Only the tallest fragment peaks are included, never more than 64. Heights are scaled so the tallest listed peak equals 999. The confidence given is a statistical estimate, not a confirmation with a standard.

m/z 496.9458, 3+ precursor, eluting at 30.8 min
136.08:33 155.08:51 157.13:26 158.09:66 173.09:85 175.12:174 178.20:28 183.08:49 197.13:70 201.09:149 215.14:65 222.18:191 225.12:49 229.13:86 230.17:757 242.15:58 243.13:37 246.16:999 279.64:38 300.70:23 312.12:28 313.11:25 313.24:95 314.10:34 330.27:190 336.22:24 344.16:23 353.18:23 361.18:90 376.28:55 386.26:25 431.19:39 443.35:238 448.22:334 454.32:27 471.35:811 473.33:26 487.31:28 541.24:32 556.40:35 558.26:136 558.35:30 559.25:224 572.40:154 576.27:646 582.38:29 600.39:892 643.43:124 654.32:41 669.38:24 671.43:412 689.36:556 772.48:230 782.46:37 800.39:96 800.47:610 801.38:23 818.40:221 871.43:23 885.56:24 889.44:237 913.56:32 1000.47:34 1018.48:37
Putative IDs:
#1 K(tmt)LEAELQSDAR: 0.98
Chemical formula: C60[13C]4H110N17[15N]O22
Theoretical neutral mass: 1487.8147 Da
Precursor mass error: +0.6 ppm
Matched intensity: 91%
Protein match: N-myc-interactor (Nmi, O35309)
Position in protein: 47-57
Neutral mass: 1487.816 Da
Residues whose order the peaks leave open: K1-L2
Peak labels:
136.08 33 none
155.08 51 none
157.13 26 none
158.09 66 y1-NH3
173.09 85 int EA-CO
175.12 174 y1
178.20 28 none
183.08 49 int EA-H2O
197.13 70 none
201.09 149 int EA
215.14 65 int LE-CO
222.18 191 none
225.12 49 int LE-H2O
229.13 86 y2-NH3
230.17 757 cleaved tag
242.15 58 int LQ
243.13 37 int LE
246.16 999 y2
279.64 38 y5-H2O++
300.70 23 b3++
312.12 28 none
313.11 25 none
313.24 95 none
314.10 34 none
330.27 190 a1
336.22 24 b4++
344.16 23 y3-NH3
353.18 23 none
361.18 90 y3
376.28 55 none
386.26 25 none
431.19 39 y4-NH3
443.35 238 a2
448.22 334 y4
454.32 27 b2-NH3
471.35 811 b2
473.33 26 none
487.31 28 none
541.24 32 none
556.40 35 none
558.26 136 y5-H2O
558.35 30 none
559.25 224 y5-NH3
572.40 154 a3
576.27 646 y5
582.38 29 b3-H2O
600.39 892 b3
643.43 124 a4
654.32 41 none
669.38 24 none
671.43 412 b4
689.36 556 y6
772.48 230 a5
782.46 37 b5-H2O
800.39 96 y7-H2O
800.47 610 b5
801.38 23 y7-NH3
818.40 221 y7
871.43 23 y8-H2O
885.56 24 a6
889.44 237 y8
913.56 32 b6
1000.47 34 y9-H2O
1018.48 37 y9

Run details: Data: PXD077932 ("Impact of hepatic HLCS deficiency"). The sample comes from Mus musculus. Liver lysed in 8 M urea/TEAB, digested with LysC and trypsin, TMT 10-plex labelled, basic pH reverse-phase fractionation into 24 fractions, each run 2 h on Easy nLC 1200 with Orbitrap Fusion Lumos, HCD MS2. Sample conditions: run type: fraction series; material: liver; genotype: Hlcs floxed; time: 24 h fasted; tmt mix: eGFP-injected control and iCre-injected Hlcs liver knockout; fraction: 10. Proteolysis: trypsin. Spectra from Orbitrap Fusion Lumos, fragmentation method HCD.